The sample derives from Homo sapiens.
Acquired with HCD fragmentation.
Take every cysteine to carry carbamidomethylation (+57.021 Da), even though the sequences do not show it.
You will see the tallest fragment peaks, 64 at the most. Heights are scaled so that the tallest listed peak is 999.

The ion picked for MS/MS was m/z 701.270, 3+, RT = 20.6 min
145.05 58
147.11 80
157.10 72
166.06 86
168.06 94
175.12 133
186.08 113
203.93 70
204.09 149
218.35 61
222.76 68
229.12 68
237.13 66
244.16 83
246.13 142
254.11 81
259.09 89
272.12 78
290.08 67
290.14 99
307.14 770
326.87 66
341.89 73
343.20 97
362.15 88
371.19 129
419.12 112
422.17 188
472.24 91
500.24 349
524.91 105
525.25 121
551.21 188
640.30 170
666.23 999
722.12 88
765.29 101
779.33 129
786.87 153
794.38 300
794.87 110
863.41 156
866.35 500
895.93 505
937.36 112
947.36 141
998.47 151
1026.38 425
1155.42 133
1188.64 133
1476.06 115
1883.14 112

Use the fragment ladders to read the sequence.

The precursor appears at m/z 701.270 with charge 3+; its neutral mass is 2100.788 Da.

We read the y series from the C-terminus, starting from water plus a proton (19.018):
y1 147.11: +128.09 = K
y2 307.14: +160.03 = C(+57.02)
y3 422.17: +115.03 = D
y4 551.21: +129.04 = E
y5 666.23: +115.02 = D
y6 779.33: +113.10 = L/I
y7 866.35: +87.02 = S
y8 1026.38: +160.03 = C(+57.02)
y9 1155.42: +129.04 = E
Final y -> MH+: 946.38 = a gap (residues unknown)

b series, reading in from the N-terminus, initial value a proton (1.007):
b? 272.12: +271.11 = a gap (could be D + R, in either order)
b? 371.19: +99.07 = V
b? 500.24: +129.05 = E
b? 947.36: +447.12 = a gap (residues unknown)

So far the sequence reads [271.11]VE[447.12]ECSLDEDCK, with masses in place of the unread parts. Mass does not tell L from I, so L stands for either.

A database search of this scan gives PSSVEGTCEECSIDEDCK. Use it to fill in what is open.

- PSS: calculated 271.117, observed 271.11
- GTC(+57.02)E: calculated 447.142, observed 447.12
Peptide mass: 2100.792 Da (calculated).

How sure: 0.99
Annotated peaks: 147.11 is y1+; 307.14 is y2+; 422.17 is y3+; 551.21 is y4+; 666.23 is y5+; 779.33 is y6+; 866.35 is y7+; 1026.38 is y8+; 1155.42 is y9+; 272.12 is b3+; 371.19 is b4+; 500.24 is b5+; 947.36 is b9+; 254.11 is b3-H2O+; 640.30 is b7-H2O+; 157.10 is a2+; 343.20 is a4+; 472.24 is a5+; 229.12 is int. VE; 259.09 is int. EE; 290.08 is int. CE; 419.12 is int. CEE